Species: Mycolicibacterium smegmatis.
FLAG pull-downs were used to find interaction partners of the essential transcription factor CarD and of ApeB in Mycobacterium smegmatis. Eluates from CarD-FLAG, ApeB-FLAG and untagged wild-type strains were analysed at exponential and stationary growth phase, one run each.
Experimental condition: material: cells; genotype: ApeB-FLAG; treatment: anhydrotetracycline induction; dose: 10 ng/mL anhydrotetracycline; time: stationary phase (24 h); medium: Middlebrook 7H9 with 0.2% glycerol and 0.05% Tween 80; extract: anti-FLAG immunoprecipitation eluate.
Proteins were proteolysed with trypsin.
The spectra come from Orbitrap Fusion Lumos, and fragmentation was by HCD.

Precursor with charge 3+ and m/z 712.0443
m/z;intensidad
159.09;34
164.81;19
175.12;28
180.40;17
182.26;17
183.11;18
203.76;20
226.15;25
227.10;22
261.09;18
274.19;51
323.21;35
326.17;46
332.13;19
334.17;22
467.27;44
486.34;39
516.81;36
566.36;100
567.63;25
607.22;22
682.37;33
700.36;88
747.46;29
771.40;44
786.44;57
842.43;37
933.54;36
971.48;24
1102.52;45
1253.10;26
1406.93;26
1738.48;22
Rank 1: RHGVALLWVMEAAPVDDVR
Confidence in the match: 99%
Modifications: none
Formula: C95H152N28O26S
Mass error: -2.0 ppm
Matched intensity: 50%
Bond coverage: 9 of 18
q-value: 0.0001
Neutral mass: 2133.111 Da
Order taken from the database: R1-L7, P14-D17
Ions assigned: 159.09 is imm(W), 175.12 is y1, 261.09 is internal ME, 274.19 is y2, 332.13 is internal MEA, 467.27 is b8++, 516.81 is b9++, 682.37 is b12++, 700.36 is y6, 747.46 is b7, 771.40 is y7, 842.43 is y8, 933.54 is b8, 971.48 is y9, 1102.52 is y10